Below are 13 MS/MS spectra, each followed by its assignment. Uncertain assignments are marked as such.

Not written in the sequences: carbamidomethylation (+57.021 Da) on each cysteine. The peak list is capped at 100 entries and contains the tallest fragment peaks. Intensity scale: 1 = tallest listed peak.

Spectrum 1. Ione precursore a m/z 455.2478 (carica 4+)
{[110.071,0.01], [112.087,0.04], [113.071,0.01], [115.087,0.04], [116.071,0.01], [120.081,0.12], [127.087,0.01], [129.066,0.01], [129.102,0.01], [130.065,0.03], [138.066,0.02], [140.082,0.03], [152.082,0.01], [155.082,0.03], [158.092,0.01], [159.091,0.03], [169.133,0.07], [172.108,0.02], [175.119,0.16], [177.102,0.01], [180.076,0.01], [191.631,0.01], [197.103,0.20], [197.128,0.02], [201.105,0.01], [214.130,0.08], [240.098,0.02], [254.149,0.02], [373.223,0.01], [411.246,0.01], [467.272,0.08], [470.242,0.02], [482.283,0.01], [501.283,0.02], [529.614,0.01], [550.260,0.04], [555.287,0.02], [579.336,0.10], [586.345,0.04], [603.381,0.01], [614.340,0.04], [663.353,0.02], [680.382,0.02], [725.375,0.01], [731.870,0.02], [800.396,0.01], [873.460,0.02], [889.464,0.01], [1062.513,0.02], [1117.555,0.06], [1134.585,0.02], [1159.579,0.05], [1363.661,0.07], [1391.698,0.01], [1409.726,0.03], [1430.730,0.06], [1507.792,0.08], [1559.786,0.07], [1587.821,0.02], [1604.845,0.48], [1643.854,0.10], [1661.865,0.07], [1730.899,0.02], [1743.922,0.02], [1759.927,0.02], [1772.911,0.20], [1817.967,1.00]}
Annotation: -
Putative peptide: unassigned
Precursor neutral mass: 1816.962 Da

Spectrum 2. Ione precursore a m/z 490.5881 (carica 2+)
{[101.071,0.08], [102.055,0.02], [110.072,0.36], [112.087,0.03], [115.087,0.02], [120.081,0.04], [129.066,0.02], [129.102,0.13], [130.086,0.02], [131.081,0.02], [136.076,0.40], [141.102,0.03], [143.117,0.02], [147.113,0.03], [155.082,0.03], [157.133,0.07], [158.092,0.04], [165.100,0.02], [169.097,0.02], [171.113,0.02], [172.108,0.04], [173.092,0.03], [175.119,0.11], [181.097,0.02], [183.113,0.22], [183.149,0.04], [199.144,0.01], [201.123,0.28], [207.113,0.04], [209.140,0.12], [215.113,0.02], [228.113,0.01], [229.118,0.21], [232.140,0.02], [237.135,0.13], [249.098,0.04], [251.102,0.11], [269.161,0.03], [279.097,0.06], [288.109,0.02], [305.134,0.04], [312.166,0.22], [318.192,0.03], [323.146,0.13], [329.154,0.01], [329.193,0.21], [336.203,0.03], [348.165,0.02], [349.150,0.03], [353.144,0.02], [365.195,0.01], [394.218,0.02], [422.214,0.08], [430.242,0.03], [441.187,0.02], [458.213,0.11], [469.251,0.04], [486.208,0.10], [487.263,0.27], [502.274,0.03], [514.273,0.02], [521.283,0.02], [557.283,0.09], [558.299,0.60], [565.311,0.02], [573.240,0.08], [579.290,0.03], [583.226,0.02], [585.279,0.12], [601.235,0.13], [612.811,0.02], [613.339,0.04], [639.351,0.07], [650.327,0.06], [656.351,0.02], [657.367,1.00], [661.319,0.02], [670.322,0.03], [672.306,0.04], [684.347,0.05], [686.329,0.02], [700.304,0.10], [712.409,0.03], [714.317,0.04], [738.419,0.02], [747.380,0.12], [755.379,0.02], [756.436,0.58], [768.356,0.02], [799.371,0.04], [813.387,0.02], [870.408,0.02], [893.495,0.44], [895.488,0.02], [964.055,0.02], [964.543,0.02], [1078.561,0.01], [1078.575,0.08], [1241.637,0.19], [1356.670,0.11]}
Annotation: -
Putative peptide: unknown
Precursor neutral mass: 979.162 Da

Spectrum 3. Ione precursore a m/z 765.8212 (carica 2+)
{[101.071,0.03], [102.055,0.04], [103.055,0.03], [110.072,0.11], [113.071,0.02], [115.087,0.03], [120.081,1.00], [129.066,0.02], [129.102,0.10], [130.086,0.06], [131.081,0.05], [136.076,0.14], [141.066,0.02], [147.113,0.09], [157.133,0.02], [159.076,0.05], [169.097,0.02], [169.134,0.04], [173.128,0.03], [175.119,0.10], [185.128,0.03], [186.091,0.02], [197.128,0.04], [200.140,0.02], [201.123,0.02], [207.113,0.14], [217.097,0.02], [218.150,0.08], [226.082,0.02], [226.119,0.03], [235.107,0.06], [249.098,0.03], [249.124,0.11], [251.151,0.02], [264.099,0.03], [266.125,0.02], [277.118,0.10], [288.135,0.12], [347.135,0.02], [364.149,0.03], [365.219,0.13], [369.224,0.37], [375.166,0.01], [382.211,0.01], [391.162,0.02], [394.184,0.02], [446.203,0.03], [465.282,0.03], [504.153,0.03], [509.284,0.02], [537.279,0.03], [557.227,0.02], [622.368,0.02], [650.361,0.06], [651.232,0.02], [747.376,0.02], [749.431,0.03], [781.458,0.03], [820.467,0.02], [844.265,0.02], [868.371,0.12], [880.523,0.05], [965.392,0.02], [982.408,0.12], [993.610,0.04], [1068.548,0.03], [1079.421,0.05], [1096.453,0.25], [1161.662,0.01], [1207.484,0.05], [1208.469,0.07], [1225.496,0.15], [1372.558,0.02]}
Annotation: -
Putative peptide: unknown
Precursor neutral mass: 1529.628 Da

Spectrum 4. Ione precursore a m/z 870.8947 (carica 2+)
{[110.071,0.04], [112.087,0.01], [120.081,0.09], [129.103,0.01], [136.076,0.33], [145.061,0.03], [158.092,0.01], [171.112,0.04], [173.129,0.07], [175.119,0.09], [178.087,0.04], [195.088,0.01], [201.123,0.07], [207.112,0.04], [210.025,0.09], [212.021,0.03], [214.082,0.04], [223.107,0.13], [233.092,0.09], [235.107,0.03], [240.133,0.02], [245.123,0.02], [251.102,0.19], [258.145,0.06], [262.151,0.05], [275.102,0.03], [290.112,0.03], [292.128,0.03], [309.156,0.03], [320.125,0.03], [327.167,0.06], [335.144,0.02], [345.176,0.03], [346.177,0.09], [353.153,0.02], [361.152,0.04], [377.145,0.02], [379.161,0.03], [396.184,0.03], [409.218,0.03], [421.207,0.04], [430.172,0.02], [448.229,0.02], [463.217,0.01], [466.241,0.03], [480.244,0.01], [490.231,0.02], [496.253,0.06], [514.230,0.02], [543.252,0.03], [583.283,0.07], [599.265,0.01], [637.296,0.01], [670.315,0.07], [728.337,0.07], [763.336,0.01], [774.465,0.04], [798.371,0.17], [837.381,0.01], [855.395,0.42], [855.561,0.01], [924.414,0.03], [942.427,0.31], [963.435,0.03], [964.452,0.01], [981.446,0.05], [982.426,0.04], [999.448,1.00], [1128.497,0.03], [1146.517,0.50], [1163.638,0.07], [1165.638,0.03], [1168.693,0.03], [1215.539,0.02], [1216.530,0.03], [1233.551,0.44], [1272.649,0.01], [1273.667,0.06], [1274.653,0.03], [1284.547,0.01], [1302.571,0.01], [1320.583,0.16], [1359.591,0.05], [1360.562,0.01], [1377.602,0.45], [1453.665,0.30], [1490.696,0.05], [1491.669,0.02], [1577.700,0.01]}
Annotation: -
Putative peptide: no reliable match
Precursor neutral mass: 1739.775 Da

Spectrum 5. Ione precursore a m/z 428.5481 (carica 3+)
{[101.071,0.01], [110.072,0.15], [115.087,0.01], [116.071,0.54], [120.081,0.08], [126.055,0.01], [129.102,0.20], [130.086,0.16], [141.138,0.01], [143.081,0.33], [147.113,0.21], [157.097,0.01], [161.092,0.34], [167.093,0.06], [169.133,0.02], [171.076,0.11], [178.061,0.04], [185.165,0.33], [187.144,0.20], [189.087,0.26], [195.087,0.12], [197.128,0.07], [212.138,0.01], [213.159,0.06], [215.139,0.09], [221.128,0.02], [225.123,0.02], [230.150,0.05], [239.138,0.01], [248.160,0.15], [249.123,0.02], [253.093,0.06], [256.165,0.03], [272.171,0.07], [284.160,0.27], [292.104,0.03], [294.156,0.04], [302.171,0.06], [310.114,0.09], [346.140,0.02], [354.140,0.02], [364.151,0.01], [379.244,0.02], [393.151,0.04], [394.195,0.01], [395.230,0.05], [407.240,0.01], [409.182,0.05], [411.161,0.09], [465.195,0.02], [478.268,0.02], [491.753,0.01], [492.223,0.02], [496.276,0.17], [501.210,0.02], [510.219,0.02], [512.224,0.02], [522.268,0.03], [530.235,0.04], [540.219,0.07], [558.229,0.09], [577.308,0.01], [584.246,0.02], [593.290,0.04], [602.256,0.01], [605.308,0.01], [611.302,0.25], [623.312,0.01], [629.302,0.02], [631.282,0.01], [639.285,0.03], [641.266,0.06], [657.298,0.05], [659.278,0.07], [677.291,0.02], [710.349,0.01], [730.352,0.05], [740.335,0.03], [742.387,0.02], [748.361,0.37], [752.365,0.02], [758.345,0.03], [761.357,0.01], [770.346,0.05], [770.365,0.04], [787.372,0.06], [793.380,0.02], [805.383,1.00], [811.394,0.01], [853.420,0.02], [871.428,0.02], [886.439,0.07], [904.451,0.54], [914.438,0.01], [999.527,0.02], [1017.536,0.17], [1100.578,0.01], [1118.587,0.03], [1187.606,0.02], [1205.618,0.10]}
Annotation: -
Putative peptide: none found
Precursor neutral mass: 1282.622 Da

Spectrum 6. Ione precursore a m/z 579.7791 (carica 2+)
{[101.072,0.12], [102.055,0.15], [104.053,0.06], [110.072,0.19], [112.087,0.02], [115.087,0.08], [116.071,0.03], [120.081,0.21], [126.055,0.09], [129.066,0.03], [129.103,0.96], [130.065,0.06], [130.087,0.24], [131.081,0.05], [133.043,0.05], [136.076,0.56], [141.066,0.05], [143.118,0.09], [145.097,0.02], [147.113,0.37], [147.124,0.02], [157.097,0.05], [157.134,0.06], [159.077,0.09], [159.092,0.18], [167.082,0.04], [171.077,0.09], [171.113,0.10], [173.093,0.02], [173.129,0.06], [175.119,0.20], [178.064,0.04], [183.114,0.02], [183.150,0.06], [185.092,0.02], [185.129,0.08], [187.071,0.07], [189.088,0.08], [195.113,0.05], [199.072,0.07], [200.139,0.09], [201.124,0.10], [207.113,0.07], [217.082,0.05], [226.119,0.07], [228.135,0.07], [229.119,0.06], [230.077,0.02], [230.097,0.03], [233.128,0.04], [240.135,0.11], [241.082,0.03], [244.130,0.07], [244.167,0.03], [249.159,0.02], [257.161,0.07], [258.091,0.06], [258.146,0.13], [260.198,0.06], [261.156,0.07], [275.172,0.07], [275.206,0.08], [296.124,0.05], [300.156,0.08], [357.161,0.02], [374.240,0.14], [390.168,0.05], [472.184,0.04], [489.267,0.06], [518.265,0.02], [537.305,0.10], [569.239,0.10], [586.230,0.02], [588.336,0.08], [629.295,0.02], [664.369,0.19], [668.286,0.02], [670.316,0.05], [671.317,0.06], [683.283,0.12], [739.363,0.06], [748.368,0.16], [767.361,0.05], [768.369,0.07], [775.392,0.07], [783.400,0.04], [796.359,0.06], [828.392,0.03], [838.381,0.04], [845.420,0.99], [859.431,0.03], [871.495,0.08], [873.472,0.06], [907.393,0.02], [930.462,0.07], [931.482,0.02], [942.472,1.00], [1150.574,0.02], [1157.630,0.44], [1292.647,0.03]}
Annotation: -
Putative peptide: no peptide assigned
Precursor neutral mass: 1157.544 Da

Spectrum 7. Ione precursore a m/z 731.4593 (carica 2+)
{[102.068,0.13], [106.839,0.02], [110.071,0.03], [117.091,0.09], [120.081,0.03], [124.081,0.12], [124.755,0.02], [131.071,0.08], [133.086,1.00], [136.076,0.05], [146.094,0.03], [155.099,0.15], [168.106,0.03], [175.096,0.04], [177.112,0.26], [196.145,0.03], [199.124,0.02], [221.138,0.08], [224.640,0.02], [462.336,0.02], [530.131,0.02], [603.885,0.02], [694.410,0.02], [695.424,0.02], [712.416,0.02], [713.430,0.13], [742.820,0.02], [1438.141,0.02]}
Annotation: -
Putative peptide: unknown
Precursor neutral mass: 1460.904 Da

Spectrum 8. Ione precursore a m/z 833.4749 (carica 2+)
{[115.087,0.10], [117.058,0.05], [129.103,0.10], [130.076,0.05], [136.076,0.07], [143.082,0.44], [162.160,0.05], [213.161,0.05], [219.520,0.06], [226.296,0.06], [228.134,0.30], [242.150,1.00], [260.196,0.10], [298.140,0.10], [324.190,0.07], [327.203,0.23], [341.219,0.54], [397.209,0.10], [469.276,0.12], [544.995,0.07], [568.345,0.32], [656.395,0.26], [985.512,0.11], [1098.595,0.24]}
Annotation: -
Putative peptide: no confident match
Precursor neutral mass: 1664.935 Da

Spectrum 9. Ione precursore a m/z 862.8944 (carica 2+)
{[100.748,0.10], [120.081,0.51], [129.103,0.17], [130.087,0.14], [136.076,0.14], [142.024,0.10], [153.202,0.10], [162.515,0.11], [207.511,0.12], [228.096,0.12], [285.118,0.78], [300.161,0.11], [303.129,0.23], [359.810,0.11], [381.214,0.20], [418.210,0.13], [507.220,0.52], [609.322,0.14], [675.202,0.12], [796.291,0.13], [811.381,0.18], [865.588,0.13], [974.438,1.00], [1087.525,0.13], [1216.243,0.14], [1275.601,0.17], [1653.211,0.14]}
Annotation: -
Putative peptide: no reliable match
Precursor neutral mass: 1723.774 Da

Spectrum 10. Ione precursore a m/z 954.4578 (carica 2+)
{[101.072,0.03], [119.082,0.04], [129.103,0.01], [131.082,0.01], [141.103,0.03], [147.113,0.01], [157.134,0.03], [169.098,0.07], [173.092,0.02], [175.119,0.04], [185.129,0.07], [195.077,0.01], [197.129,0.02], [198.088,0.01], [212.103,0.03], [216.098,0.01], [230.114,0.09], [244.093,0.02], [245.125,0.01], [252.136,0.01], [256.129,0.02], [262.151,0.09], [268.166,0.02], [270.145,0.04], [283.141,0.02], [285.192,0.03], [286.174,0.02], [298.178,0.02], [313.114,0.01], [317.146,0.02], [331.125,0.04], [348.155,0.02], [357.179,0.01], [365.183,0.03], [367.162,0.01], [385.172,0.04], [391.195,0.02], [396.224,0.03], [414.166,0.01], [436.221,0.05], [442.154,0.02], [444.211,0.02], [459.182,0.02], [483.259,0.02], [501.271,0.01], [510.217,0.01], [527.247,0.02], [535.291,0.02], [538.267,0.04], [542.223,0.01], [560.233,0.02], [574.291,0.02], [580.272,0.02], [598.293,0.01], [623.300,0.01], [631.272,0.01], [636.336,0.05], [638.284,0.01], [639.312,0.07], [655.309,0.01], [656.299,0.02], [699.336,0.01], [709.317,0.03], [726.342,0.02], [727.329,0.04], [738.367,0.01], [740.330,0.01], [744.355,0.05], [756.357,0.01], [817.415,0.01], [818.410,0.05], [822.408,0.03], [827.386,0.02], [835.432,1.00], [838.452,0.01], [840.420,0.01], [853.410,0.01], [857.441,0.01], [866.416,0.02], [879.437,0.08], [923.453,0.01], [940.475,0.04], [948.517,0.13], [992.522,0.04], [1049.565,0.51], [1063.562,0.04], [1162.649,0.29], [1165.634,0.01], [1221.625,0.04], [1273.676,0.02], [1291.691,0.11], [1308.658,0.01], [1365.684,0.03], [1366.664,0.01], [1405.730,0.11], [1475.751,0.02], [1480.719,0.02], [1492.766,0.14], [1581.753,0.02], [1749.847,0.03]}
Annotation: -
Putative peptide: unknown
Precursor neutral mass: 1906.901 Da

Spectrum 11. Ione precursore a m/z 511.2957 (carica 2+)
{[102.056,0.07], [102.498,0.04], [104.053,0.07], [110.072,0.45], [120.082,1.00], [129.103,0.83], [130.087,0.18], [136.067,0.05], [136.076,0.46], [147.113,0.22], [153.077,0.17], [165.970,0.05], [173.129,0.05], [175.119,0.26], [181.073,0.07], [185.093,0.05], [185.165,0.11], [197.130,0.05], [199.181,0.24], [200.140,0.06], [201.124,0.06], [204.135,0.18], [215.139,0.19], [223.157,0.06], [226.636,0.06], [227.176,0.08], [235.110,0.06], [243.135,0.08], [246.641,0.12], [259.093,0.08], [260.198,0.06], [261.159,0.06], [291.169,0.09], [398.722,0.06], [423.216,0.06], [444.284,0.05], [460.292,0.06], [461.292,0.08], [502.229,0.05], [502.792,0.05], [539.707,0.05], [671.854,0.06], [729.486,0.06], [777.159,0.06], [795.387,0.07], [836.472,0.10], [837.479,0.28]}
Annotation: -
Putative peptide: no confident match
Precursor neutral mass: 1020.577 Da

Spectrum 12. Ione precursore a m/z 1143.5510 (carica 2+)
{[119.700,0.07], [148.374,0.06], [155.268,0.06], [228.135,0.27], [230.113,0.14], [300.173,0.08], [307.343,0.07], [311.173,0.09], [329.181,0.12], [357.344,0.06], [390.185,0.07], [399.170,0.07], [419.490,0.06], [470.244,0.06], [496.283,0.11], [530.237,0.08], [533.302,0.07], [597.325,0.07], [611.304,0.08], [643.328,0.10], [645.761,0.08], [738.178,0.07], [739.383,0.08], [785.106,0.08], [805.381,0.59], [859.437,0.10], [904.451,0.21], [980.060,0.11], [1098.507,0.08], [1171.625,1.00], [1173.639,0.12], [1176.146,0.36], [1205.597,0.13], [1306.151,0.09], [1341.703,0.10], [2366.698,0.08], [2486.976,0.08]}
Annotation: -
Putative peptide: not identified
Precursor neutral mass: 2285.087 Da

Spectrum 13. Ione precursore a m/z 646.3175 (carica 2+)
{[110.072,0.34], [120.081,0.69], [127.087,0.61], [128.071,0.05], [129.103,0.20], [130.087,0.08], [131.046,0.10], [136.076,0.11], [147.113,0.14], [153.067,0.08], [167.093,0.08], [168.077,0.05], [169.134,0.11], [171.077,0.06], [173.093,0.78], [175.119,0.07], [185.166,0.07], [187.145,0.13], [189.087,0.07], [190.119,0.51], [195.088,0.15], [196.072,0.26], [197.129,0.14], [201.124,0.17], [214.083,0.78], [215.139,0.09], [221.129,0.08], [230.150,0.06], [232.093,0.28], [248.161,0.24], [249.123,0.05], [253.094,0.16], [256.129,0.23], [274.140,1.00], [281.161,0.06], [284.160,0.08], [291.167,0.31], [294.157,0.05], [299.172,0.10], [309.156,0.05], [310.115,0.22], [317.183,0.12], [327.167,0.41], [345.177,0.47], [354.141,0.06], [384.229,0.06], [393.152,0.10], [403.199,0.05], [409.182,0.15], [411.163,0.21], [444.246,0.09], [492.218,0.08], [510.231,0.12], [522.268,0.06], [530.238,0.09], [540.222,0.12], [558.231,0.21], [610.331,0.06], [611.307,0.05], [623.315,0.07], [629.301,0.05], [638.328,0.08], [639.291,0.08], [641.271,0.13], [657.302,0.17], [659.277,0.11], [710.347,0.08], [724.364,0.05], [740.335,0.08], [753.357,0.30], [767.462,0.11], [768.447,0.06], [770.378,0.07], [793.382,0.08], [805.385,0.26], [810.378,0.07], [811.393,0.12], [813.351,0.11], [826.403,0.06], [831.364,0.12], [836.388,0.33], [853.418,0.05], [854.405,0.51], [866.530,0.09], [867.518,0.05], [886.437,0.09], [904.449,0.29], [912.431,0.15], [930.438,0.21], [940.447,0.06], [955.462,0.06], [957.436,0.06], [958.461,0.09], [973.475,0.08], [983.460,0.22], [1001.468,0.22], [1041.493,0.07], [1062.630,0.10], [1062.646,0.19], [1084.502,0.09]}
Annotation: -
Putative peptide: no peptide assigned
Precursor neutral mass: 1290.620 Da

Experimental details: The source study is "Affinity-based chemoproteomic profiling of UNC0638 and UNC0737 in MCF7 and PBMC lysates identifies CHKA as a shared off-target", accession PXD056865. organism=Homo sapiens. The proteins underwent trypsin digestion. Recorded on Q Exactive. Peaks come from MaxQuant's processed lists, in which most multiply charged fragments are given as 1+.